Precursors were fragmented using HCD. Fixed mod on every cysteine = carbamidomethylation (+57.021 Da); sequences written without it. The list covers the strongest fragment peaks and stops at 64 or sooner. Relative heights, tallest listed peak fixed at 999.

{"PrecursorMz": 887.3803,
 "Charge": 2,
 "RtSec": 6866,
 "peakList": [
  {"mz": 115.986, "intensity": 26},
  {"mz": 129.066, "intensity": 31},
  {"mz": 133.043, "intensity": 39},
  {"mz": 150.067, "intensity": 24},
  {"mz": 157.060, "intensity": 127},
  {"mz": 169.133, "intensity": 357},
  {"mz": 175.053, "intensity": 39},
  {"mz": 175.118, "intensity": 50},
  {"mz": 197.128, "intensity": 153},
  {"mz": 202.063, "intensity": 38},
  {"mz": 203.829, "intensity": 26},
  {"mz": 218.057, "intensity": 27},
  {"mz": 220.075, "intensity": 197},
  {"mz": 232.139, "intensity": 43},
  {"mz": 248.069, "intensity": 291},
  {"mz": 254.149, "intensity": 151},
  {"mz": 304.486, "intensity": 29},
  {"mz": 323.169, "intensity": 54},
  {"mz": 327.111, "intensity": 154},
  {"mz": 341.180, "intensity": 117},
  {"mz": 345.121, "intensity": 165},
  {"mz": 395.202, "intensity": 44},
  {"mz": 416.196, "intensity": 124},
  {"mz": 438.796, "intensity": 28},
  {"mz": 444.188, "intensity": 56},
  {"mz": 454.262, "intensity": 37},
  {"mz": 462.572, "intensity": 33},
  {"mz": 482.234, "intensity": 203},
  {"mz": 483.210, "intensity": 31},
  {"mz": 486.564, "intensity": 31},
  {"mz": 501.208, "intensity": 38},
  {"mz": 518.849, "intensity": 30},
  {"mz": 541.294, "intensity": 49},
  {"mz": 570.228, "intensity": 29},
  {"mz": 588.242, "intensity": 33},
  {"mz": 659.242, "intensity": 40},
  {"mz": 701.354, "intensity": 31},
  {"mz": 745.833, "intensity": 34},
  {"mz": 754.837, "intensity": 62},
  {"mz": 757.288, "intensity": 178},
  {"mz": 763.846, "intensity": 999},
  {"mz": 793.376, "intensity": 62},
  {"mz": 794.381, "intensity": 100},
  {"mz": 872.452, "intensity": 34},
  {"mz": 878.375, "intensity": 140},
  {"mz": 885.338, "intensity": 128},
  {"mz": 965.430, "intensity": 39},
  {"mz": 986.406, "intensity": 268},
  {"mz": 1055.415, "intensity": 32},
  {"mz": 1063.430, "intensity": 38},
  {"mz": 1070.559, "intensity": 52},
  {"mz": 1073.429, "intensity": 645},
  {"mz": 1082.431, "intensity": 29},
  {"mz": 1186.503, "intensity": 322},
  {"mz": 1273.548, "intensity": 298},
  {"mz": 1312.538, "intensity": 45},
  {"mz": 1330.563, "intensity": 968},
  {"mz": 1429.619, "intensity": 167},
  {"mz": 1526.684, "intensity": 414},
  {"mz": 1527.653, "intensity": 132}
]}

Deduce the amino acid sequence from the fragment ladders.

Neutral mass 1772.746 Da (precursor m/z 887.3803, 2+).

y series, C-terminal end first, starting from the mass of water plus a proton (19.018):
y1 175.118: +156.100 = R
y2 232.139: +57.021 = G
y3 395.202: +163.063 = Y
y4 482.234: +87.032 = S
y6 757.288: +275.054 = a gap, perhaps C(+57.02) + D
y7 885.338: +128.050 = Q
y9 1073.429: +188.091 = a gap, perhaps S + T
y10 1186.503: +113.074 = L/I
y11 1273.548: +87.045 = S
y12 1330.563: +57.015 = G
y13 1429.619: +99.056 = V
y14 1526.684: +97.065 = P
Between the last y ion and the whole peptide (MH+): 247.07 = a gap, perhaps C(+57.02) + S

b series from the N-terminal end, starting value H+ (1.007):
b2 248.069: +247.062 = a gap, perhaps C(+57.02) + S
b3 345.121: +97.052 = P
b4 444.188: +99.067 = V
b5 501.208: +57.020 = G
b6 588.242: +87.034 = S

Result: (247.062 Da)PVGSL(188.091 Da)Q(275.054 Da)SYGR, incomplete where a mass is shown. I and L are not distinguished.

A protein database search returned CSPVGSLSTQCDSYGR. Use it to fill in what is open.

The gap of 247.062 is C[+57.0215]S, calculated 247.063.
The gap of 188.091 is ST, calculated 188.080.
The gap of 275.054 is C[+57.0215]D, calculated 275.058.
Total: 1772.746 Da calculated, 1772.746 Da from the precursor.

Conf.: very strong, 99%
Peaks accounted for: 133.043 -> a(1), 169.133 -> int PV-CO, 175.118 -> y(1), 197.128 -> int PV, 220.075 -> a(2), 232.139 -> y(2), 248.069 -> b(2), 254.149 -> int PVG, 327.111 -> b(3)-H2O, 341.180 -> int SPVG, 345.121 -> b(3), 395.202 -> y(3), 416.196 -> a(4), 444.188 -> b(4), 454.262 -> int PVGSL, 482.234 -> y(4), 501.208 -> b(5), 541.294 -> int PVGSLS, 570.228 -> b(6)-H2O, 588.242 -> b(6), 754.837 -> y(14)-H2O^2, 757.288 -> y(6), 763.846 -> y(14)^2, 878.375 -> parent-H2O^2, 885.338 -> y(7), 986.406 -> y(8), 1055.415 -> y(9)-H2O, 1073.429 -> y(9), 1186.503 -> y(10), 1273.548 -> y(11), 1312.538 -> y(12)-H2O, 1330.563 -> y(12), 1429.619 -> y(13), 1526.684 -> y(14)